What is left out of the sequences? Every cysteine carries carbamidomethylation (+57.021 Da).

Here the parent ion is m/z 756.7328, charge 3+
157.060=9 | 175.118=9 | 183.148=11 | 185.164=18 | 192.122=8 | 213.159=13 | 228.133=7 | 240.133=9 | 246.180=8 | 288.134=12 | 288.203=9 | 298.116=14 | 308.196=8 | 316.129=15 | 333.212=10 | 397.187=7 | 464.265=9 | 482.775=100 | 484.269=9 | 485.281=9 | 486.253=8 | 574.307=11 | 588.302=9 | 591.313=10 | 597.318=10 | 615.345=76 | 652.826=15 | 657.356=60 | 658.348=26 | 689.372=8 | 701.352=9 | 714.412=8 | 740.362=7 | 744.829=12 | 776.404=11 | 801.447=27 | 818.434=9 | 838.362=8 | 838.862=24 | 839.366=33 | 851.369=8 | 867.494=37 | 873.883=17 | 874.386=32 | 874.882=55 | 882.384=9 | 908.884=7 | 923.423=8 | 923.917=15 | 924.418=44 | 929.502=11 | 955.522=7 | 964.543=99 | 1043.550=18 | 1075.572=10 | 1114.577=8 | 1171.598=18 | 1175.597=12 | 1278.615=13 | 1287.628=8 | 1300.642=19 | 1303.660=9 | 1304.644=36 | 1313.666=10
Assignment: KELDKNNIGYQ[Deamidated]PPIPADQVK
Chance of being right: 90%
Runners-up: none close
Elemental formula: C101H162N26O33 | Mass error: -1.4 ppm | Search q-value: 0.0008 | Precursor neutral mass: 2267.177 Da
Assigned peaks:
mz,ion
482.775,y9++
964.543,y9
657.356,y6
867.494,y8
1304.644,b11
652.826,b11++
1175.597,b10
1075.572,y10-H2O
597.318,b5-NH3
591.313,internal PPIPAD
1313.666,y12
240.133,b2-H2O
701.352,b12++
588.302,b10++
246.180,y2
486.253,b4
308.196,internal PPI
1287.628,b11-NH3
955.522,b8

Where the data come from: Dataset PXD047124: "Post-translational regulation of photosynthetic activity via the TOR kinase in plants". The sample comes from Nicotiana benthamiana. Sample conditions: material: leaf; treatment: AZD-8055 (TOR inhibitor); dose: 10 µM. Protein digestion was performed with trypsin. Setup: Q Exactive, HCD.